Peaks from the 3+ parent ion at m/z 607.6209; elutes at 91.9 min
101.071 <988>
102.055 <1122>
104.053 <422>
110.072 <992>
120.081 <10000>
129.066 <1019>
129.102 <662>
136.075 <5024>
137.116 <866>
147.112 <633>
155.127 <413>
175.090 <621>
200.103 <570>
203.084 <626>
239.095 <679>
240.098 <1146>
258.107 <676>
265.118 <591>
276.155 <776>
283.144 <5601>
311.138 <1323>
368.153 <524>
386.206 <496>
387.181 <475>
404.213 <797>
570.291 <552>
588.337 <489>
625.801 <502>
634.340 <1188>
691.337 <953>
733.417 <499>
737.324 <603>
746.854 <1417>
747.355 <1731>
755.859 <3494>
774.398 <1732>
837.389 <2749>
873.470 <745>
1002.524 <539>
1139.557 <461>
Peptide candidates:
1. FYENQHEVGEAIQEK - 99%
Mods: none; Molecular formula: C80H117N21O28; Share of listed intensity explained: 82%; Observed mass: 1819.841 Da
Marked peaks: 120.081 -> Imm-F; 283.144 -> a2; 136.075 -> Imm-Y; 755.859 -> y13^2; 837.389 -> y14^2; 774.398 -> y7; 747.355 -> y13-18^2+i; 746.854 -> y13-18^2; 311.138 -> b2; 240.098 -> internal QE-18; 102.055 -> Imm-E; 110.072 -> Imm-H; 101.071 -> Imm-Q; 691.337 -> y12^2; 404.213 -> y3; 276.155 -> y2; 873.470 -> y8; 258.107 -> internal QE; 129.102 -> y1-18; 147.112 -> y1; 570.291 -> y10^2; 625.801 -> y11-17^2; 386.206 -> y3-18; 588.337 -> y5; 1139.557 -> y10

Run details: Sample origin: Homo sapiens. Sample conditions: material: breast tumour tissue (FFPE) spiked with super-SILAC mix. Spectra were acquired by HCD fragmentation.